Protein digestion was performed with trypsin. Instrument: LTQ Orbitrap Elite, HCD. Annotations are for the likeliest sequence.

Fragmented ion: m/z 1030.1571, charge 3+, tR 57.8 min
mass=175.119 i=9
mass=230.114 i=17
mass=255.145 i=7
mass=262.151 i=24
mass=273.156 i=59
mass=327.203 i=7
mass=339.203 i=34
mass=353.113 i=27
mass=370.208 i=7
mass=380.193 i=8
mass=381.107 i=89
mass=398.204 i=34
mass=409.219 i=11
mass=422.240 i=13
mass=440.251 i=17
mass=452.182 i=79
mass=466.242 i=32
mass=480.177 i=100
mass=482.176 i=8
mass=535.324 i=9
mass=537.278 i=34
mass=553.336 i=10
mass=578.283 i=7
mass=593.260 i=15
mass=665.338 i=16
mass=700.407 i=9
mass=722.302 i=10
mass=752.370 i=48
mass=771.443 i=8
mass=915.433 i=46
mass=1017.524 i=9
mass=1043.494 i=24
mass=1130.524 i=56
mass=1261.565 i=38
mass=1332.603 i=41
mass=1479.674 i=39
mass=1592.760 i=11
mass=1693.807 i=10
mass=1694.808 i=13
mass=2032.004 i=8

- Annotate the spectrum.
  {"y1 +R": 175.119, "y2 +S": 262.151, "y3 +F": 409.219, "y4 +G": 466.242, "y5 +A": 537.278, "y6 +Q": 665.338, "y7 +S": 752.370, "y8 +Y": 915.433, "y9 +Q": 1043.494, "y10 +S": 1130.524, "y11 +M": 1261.565, "y12 +A": 1332.603, "y13 +F": 1479.674, "y14 +L": 1592.760, "y15 +T": 1693.807, "y18 +PLQ": 2032.004, "b3 +AGT": 230.114, "b4 +C[+47.9847]": 381.107, "b5 +V": 480.177, "b6 +L": 593.260, "b7 +E": 722.302, "a4": 353.113, "a5": 452.182, "internal-PLQ": 339.203, "internal-TPLQ": 440.251, "internal-PLQTL": 553.336, "internal-PLQTLF": 700.407, "y15 isotope": 1694.808}

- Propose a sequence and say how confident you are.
  AGTC[+47.9847]VLEYATPLQTLFAMSQYSQAGFSR - very likely

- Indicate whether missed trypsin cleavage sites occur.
  There are none.